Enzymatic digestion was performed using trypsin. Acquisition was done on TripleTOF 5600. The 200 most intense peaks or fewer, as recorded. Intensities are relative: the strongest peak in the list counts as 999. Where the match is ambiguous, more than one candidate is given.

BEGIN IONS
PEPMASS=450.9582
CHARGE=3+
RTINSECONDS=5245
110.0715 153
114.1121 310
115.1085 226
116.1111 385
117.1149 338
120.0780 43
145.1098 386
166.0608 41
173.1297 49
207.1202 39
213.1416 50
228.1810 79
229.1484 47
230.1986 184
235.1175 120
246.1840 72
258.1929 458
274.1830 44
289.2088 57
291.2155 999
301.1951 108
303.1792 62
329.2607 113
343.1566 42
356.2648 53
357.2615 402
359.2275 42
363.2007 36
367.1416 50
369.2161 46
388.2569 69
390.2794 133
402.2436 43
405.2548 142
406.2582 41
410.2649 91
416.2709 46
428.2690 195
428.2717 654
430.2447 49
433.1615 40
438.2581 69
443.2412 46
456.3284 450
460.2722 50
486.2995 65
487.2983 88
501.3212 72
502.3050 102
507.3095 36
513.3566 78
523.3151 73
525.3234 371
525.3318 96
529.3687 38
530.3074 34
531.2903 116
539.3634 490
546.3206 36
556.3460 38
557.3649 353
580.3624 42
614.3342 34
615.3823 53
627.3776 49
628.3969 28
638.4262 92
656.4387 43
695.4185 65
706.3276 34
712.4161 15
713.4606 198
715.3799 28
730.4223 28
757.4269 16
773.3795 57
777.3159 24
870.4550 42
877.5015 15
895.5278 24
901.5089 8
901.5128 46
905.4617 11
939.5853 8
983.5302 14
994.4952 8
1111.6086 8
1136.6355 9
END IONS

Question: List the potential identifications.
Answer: {"(itraq4)-IVVTVGLPHK(itraq4)": "99%"}

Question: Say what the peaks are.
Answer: 110.0715 [imm(H)], 114.1121 [reporter], 115.1085 [reporter], 116.1111 [reporter], 117.1149 [reporter], 145.1098 [tag ion], 230.1986 [a1], 235.1175 [int. PH], 258.1929 [b1], 274.1830 [y1-NH3], 291.2155 [y1], 329.2607 [a2], 357.2615 [b2], 428.2717 [y2], 456.3284 [b3], 507.3095 [y3-H2O], 525.3234 [y3], 539.3634 [b4-H2O], 557.3649 [b4], 638.4262 [b5-H2O], 656.4387 [b5], 695.4185 [y5], 713.4606 [b6], 895.5278 [y7]